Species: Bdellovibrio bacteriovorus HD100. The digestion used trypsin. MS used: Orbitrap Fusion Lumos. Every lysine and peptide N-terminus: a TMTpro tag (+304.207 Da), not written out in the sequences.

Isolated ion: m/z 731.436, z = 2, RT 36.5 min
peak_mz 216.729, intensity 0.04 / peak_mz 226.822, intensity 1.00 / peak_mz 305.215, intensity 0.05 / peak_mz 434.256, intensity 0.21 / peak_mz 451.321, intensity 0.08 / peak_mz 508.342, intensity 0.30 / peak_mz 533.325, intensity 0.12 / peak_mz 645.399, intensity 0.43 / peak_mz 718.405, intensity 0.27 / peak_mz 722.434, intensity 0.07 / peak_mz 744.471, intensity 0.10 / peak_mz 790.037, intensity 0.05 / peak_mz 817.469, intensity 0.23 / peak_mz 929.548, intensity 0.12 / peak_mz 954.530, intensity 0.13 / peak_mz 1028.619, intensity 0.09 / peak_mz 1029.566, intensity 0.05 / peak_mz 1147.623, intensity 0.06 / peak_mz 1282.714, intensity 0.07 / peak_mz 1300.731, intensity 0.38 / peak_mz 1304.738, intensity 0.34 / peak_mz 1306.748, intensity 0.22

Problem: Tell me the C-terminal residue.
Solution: K = lysine.

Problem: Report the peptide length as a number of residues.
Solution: 8 residues long.

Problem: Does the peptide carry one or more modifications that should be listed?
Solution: None.

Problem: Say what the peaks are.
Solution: tag ion at 305.215; b1 at 434.256; y1 at 451.321; y2 at 508.342; b2 at 533.325; y3 at 645.399; b4 at 718.405; precursor-H2O++ at 722.434; y4 at 744.471; b5 at 817.469; y6 at 929.548; b6 at 954.530; y7 at 1028.619

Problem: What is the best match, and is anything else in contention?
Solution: EVGQVHGK
Match probability: 0.99
Other contenders: n/a

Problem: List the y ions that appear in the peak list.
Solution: y1, y2, y3, y4, y6 and y7.

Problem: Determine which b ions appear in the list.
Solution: b1, b2, b4, b5 and b6.

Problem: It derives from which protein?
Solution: 4-hydroxyphenylpyruvate dioxygenase (Bd3543, Q6MHJ8), residues 39 to 46.